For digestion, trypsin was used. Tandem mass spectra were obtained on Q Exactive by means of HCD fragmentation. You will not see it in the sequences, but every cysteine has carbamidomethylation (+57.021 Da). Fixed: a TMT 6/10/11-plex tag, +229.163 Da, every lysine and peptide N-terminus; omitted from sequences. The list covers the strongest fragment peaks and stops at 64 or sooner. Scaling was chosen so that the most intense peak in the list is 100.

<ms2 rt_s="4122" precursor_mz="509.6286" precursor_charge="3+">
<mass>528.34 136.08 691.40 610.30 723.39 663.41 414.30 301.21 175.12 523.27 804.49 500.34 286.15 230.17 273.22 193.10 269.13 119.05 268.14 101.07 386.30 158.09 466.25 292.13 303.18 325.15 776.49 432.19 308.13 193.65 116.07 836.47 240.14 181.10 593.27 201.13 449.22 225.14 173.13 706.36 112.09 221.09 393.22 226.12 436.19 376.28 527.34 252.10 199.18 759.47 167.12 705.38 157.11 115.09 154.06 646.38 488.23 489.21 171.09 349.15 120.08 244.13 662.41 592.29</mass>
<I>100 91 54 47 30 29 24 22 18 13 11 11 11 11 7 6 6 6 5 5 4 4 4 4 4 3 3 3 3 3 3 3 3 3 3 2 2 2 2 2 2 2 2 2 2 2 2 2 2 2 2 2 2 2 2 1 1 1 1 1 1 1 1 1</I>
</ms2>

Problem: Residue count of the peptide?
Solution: Residue count: 11.

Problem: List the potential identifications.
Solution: AINYLISGYQR
Reliability: 99%

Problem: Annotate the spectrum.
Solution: 528.34 -> b(3), 136.08 -> imm(Y), 691.40 -> b(4), 610.30 -> y(5), 723.39 -> y(6), 663.41 -> a(4), 414.30 -> b(2), 301.21 -> b(1), 175.12 -> y(1), 523.27 -> y(4), 804.49 -> b(5), 500.34 -> a(3), 286.15 -> y(2)-NH3, 230.17 -> tag ion, 273.22 -> a(1), 193.10 -> int GY-CO, 101.07 -> imm(Q), 386.30 -> a(2), 158.09 -> y(1)-NH3, 466.25 -> y(3), 292.13 -> int YQ, 303.18 -> y(2), 776.49 -> a(5), 308.13 -> int SGY, 836.47 -> y(7), 593.27 -> y(5)-NH3, 201.13 -> int IS, 449.22 -> y(3)-NH3, 173.13 -> int IS-CO, 706.36 -> y(6)-NH3, 112.09 -> imm(R-NH3), 221.09 -> int GY, 436.19 -> int SGYQ, 705.38 -> y(6)-H2O, 157.11 -> y(1)-H2O, 349.15 -> int GYQ, 592.29 -> y(5)-H2O

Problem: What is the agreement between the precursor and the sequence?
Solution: From the calculated m/z, 509.6225, an error of +12.0 ppm follows.